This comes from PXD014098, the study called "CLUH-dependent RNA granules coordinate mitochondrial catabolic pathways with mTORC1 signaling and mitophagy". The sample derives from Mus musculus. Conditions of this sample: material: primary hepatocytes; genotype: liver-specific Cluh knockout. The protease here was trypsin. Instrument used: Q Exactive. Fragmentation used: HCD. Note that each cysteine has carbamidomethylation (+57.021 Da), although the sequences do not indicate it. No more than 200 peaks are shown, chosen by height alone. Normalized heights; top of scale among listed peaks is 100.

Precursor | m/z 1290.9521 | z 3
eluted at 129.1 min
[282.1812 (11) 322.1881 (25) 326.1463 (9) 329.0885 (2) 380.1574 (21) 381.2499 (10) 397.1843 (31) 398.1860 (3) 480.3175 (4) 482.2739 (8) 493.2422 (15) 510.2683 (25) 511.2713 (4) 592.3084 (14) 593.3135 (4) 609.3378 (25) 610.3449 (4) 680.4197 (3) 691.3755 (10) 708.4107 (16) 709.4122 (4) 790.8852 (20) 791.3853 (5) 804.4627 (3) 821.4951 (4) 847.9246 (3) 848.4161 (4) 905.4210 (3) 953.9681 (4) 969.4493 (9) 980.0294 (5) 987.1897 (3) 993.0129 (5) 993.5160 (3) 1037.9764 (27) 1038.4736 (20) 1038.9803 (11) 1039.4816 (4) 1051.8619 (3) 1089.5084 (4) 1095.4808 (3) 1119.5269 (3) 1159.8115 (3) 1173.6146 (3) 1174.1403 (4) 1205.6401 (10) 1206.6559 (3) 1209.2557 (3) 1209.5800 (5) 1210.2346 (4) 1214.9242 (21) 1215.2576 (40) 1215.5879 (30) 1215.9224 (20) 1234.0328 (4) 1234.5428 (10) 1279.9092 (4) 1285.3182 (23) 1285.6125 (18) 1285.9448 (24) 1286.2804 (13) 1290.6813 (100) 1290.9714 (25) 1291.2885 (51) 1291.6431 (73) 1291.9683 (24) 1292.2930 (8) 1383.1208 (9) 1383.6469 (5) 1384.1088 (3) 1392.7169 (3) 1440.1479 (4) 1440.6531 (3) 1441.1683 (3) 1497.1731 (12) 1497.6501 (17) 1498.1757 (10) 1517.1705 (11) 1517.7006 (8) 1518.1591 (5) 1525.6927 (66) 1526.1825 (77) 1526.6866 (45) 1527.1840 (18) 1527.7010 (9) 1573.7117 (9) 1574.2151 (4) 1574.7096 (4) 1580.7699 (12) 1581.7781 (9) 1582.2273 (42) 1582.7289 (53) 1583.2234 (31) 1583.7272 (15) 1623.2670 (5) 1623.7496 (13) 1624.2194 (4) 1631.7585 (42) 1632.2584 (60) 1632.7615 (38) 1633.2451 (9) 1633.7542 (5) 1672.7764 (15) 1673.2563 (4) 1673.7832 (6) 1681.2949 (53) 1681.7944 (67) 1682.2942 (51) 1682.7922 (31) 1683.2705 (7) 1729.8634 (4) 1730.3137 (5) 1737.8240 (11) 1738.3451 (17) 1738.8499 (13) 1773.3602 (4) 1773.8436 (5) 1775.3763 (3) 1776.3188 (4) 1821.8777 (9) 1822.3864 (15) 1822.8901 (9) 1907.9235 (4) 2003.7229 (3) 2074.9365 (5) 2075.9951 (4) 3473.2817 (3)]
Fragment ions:
mz,ion
322.1881,y_2 +FR
1580.7699,y_14
790.8852,y_14++
905.4210,y_16++ +ND
969.4493,y_17++ +Q
2074.9365,y_18 +H
1037.9764,y_18++
1095.4808,y_19++ +D
1234.0328,y_21++ +NY
1383.1208,y_24++ +GQI
1440.1479,y_25++ +N
1497.1731,y_26++ +N
1525.6927,y_27++ +G
1582.2273,y_28++ +I
1631.7585,y_29++ +V
1681.2949,y_30++ +V
1737.8240,y_31++ +I
1773.3602,y_32++ +A
1821.8777,y_33++ +P
1214.9242,y_33+++
326.1463,b_3 +NNP
397.1843,b_4 +A
510.2683,b_5 +I
609.3378,b_6 +V
708.4107,b_7 +V
821.4951,b_8 +I
1517.1705,y_27-NH3++
1573.7117,y_28-NH3++
1672.7764,y_30-NH3++
380.1574,b_4-NH3
493.2422,b_5-NH3
592.3084,b_6-NH3
691.3755,b_7-NH3
804.4627,b_8-NH3
482.2739,a_5
282.1812,PAI internal
381.2499,PAIV internal
480.3175,PAIVV internal
398.1860,b_4 isotope
511.2713,b_5 isotope
593.3135,b_6-NH3 isotope
610.3449,b_6 isotope
709.4122,b_7 isotope
791.3853,y_14++ isotope
1038.4736,y_18++ isotope
1038.9803,y_18++ 2nd isotope
1039.4816,y_18++ 3rd isotope
1215.2576,y_33+++ isotope
1215.5879,y_33+++ 2nd isotope
1215.9224,y_33+++ 3rd isotope
1234.5428,y_21++ isotope
1440.6531,y_25++ isotope
1526.1825,y_27++ isotope
1526.6866,y_27++ 2nd isotope
1527.1840,y_27++ 3rd isotope
1574.2151,y_28-NH3++ isotope
1574.7096,y_28-NH3++ 2nd isotope
1581.7781,y_14 isotope
1582.7289,y_28++ isotope
1583.2234,y_28++ 2nd isotope
1583.7272,y_28++ 3rd isotope
1632.2584,y_29++ isotope
1632.7615,y_29++ 2nd isotope
1681.7944,y_30++ isotope
1682.2942,y_30++ 2nd isotope
1682.7922,y_30++ 3rd isotope
1822.3864,y_33++ isotope
1822.8901,y_33++ 2nd isotope
Peptide call: NNPAIVVIGNNGQINYDHQNDGATQALASCQRDFR [0.99]
Formula: C161H252N54O56S; Error: +2.4 ppm; Share of listed intensity explained: 68%; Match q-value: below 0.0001; Source protein: Protein ERGIC-53 (Lman1, Q9D0F3); Position in protein: 169-203; Precursor neutral mass: 3869.834 Da; Stretches of unproven order: G12-I14, N15-Y16, N20-D21, G22-D33, F34-R35